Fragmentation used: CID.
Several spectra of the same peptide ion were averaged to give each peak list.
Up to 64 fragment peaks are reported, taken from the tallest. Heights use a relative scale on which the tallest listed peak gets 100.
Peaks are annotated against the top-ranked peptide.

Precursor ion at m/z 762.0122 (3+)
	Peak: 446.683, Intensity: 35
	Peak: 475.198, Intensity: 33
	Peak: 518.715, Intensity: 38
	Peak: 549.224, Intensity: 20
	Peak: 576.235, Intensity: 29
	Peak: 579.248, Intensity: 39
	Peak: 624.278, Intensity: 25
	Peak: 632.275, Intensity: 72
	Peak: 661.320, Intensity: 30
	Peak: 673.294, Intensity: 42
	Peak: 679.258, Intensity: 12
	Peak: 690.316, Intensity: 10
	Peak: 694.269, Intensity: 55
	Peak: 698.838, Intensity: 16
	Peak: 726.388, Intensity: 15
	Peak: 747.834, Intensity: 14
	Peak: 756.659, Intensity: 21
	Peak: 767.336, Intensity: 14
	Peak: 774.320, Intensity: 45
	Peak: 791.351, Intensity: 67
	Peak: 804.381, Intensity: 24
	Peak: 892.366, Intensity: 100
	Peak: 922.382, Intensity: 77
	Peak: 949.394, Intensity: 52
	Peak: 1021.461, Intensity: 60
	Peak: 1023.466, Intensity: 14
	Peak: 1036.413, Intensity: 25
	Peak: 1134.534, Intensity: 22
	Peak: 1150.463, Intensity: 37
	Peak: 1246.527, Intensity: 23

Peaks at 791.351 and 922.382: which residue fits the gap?
They sit 131.031 apart, and that matches methionine (M) (residue mass 131.040).

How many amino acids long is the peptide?
Length: 21 residues.

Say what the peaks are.
579.248 y(5); 694.269 y(6); 892.366 y(8); 446.683 y(8) 2+; 949.394 y(9); 475.198 y(9) 2+; 1036.413 y(10); 518.715 y(10) 2+; 1150.463 y(11); 632.275 y(12) 2+; 549.224 b(5); 791.351 b(7); 922.382 b(8); 1021.461 b(9); 1134.534 b(10); 1246.527 y(12)-NH3; 673.294 y(13)-NH3 2+; 774.320 b(7)-NH3

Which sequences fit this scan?
ANFSEELMVLNSGPTDGEMSR
Chance of being right: 0.99

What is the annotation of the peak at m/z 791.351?
m/z 791.351 is assigned as b(7), that is, the first 7 residues (ANFSEEL), charge 1+.

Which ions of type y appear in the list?
y5, y6, y8, y9, y10, y11 and y12.

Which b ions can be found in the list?
b5, b7, b8, b9 and b10.

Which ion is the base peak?
Ion y(8) is the peak at m/z 892.366: the last 8 residues (PTDGEMSR), charge 1+.